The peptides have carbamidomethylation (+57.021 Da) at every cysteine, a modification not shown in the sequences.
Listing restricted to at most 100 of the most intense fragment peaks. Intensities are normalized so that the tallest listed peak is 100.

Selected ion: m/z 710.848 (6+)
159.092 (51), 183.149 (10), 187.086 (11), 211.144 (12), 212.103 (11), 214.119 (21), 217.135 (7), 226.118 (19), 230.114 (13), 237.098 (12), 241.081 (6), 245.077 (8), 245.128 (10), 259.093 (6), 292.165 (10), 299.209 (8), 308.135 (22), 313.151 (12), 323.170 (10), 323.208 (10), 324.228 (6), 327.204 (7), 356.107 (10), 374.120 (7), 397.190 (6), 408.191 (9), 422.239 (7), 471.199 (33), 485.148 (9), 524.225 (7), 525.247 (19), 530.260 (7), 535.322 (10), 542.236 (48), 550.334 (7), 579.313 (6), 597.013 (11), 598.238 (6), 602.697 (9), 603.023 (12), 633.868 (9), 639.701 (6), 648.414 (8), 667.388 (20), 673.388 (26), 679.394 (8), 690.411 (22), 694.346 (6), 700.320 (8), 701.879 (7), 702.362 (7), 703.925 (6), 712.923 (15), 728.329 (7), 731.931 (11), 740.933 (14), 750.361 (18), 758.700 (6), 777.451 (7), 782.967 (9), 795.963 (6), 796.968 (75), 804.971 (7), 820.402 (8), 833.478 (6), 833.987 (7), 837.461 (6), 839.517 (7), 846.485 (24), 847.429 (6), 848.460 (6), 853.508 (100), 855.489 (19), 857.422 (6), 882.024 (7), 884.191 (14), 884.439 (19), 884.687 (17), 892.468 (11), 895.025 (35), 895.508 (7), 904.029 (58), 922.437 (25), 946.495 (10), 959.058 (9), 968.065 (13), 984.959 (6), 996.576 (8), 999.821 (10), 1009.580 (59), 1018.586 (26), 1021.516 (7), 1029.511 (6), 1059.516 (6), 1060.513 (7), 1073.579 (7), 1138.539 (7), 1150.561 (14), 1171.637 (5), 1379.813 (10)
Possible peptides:
  (+27.99)-HAAYAWPFYKPVDVEALGLHDYCDIIKHPMDMSTIK: 0.40
Measured neutral mass: 4259.044 Da
Explained peaks: {"imm. W": 159.09, "b2+": 237.10, "b3+": 308.14, "b4+": 471.20, "b5-H2O+": 524.23, "y9++": 530.26, "b5+": 542.24, "y5+": 579.31, "y6+": 694.35, "y19+++": 758.70, "y8+": 922.44, "y26+++": 999.82}

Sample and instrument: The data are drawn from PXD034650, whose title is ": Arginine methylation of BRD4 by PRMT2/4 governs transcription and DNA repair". Sample organism: Homo sapiens. Sample conditions: strain: HEK293T; material: Myc-BRD4 immunoprecipitate gel band; genotype: overexpression of Myc-BRD4. Cleaved with trypsin. The instrument in this experiment was Orbitrap Fusion Lumos; ions were fragmented by HCD.